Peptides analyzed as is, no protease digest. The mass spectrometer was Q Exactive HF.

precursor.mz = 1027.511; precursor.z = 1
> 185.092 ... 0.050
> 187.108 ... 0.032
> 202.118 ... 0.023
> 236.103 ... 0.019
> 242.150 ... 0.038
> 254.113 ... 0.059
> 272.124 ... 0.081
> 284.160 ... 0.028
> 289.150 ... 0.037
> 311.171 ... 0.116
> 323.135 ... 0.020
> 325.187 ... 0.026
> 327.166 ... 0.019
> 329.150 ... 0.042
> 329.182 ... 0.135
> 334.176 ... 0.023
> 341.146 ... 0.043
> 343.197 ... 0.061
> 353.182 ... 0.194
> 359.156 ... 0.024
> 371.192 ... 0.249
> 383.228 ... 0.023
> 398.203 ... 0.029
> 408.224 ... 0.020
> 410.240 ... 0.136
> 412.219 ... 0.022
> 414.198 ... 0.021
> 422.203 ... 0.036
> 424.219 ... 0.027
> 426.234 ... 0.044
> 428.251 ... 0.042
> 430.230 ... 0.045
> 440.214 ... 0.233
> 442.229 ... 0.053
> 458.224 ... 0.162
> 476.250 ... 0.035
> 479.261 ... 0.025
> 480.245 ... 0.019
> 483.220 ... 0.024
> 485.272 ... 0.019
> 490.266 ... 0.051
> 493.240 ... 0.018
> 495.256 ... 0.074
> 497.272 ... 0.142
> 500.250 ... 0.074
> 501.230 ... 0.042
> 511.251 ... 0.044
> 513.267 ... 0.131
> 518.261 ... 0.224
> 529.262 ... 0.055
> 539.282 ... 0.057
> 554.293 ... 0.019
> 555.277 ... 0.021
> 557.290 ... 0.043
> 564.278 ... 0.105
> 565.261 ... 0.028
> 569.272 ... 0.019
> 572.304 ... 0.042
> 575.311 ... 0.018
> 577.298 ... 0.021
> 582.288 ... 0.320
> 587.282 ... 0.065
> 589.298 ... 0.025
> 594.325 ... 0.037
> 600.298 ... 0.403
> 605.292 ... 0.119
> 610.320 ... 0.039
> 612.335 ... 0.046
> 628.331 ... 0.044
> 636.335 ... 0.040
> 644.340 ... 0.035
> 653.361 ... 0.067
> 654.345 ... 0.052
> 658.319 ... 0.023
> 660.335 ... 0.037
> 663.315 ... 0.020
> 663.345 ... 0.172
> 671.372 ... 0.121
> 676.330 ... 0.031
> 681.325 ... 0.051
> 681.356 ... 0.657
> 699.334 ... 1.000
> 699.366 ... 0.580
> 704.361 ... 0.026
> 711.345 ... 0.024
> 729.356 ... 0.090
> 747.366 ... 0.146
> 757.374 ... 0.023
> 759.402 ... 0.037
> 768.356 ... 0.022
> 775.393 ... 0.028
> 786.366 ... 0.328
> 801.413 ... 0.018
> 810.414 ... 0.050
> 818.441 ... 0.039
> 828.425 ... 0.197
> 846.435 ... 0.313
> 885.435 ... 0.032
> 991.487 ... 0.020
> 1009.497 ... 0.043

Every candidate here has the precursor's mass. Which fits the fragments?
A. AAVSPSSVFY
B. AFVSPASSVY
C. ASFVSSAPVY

Select A (AAVSPSSVFY).

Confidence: 99%
Peaks accounted for: 185.092 int(SP); 187.108 int(VS); 242.150 b3+; 254.113 int(SPS-H2O); 272.124 int(SPS); 284.160 int(VSP); 329.150 y2+; 329.182 b4+; 334.176 int(SVF); 359.156 int(SPSS); 371.192 int(VSPS); 408.224 b5-H2O+; 426.234 b5+; 485.272 a6+; 495.256 b6-H2O+; 513.267 b6+; 518.261 int(PSSVF); 572.304 a7+; 582.288 b7-H2O+; 600.298 b7+; 671.372 a8+; 681.325 y6-H2O+; 681.356 b8-H2O+; 699.334 y6+; 699.366 b8+; 768.356 y7-H2O+; 786.366 y7+; 818.441 a9+; 828.425 b9-H2O+; 846.435 b9+; 885.435 y8+; 1009.497 precursor-H2O+